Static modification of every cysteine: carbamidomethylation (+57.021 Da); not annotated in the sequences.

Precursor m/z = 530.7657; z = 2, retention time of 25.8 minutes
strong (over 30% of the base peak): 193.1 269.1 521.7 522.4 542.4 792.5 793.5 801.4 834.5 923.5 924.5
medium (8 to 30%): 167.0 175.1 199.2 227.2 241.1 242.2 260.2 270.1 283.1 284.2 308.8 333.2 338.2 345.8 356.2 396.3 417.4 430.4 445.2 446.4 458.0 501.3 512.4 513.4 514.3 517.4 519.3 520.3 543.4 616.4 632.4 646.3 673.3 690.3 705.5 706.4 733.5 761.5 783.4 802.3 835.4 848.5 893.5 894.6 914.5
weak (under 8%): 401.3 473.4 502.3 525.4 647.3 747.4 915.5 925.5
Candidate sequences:
1. HMSYPGQLK (confidence 0.99)
Modified residues: none
Elemental formula: C47H73N13O13S
Monoisotopic mass: 1059.5172 Da
Precursor error: -0.3 ppm
Share of listed intensity explained: 57%
Residues whose order the peaks leave open: none
Assignments: 542.4 -> y5; 792.5 -> y7; 269.1 -> b2; 923.5 -> y8; 801.4 -> b7; 924.5 -> y8 13C; 793.5 -> y7 13C; 521.7 -> precursor-H2O^2; 543.4 -> y5 13C; 519.3 -> b4; 705.5 -> y6; 802.3 -> b7 13C; 241.1 -> a2; 260.2 -> y2; 914.5 -> b8; 501.3 -> b4-H2O; 673.3 -> b6; 520.3 -> b4 13C; 356.2 -> b3; 616.4 -> b5; 445.2 -> y4; 783.4 -> b7-H2O; 338.2 -> b3-H2O; 525.4 -> y5-NH3; 915.5 -> b8 13C; 401.3 -> b7^2

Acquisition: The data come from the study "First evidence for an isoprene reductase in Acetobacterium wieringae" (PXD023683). Enzyme used for proteolysis: trypsin. Acquisition details: instrument Orbitrap Fusion Lumos, fragmentation HCD. Fragment masses are of low resolution, good to about 0.5 m/z.